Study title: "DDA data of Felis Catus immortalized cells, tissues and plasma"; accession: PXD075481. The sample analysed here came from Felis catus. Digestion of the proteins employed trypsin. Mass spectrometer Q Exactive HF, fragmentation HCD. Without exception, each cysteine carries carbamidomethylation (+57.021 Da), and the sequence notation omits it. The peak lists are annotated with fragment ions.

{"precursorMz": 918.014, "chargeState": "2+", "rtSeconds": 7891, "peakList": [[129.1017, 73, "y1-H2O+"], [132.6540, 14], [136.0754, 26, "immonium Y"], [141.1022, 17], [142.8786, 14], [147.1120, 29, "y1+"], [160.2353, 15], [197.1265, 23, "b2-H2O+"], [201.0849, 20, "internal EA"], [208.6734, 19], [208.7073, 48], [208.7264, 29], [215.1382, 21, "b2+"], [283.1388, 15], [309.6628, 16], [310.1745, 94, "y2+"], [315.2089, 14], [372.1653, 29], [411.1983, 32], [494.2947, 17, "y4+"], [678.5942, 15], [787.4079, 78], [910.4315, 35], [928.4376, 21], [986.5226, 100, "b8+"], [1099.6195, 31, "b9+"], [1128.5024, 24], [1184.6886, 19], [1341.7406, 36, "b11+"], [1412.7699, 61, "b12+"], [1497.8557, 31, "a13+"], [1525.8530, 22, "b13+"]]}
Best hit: ITRLEMLEIIEAIYK, 99%
Bonds covered: 7 of 14 | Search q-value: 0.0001 | From protein: Hippocalcin-like protein 4 (HPCAL4, A0ABI8AHS7) | Position in protein: 181-195 | Protein's organism: Felis catus | Neutral mass: 1834.013 Da | Residues the ladder does not order: I1-T2, R3-E8, I10-E11